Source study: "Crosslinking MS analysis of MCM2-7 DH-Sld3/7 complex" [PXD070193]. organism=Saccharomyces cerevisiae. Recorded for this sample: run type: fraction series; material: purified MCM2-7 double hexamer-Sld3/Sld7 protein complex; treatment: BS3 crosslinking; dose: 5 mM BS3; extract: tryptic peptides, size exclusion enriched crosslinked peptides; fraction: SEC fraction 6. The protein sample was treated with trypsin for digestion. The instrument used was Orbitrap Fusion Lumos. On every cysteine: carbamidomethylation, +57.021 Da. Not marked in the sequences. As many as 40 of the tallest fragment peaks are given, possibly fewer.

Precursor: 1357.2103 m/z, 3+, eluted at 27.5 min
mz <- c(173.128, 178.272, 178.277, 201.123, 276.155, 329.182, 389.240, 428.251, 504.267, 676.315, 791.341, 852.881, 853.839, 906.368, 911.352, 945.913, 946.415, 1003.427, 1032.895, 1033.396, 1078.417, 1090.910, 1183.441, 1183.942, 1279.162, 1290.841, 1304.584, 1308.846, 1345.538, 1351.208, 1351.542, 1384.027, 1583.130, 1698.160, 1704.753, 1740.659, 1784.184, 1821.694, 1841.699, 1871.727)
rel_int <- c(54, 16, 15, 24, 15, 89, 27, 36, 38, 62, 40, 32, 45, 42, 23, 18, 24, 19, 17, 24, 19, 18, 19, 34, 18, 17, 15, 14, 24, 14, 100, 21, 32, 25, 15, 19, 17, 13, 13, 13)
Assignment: SIQVYNSNNAANYNDDQDDADERDLLGDDDGDDLEK plus a calcium ion in place of two protons (+37.947 Da), site not determined
P(correct): 0.40
Alternatives: other, 0.60
Peaks accounted for:
276.155	y2
389.240	y3
504.267	y4
676.315	y6
791.341	y7
906.368	y8
1078.417	y10
1304.584	y12
1704.753	y15
852.881	y15^2
945.913	y17^2
1003.427	y18^2
201.123	b2
329.182	b3
428.251	b4
1821.694	b16
173.128	a2
1351.208	precursor-H2O^3
1351.542	precursor-NH3^3
946.415	y17^2 isotope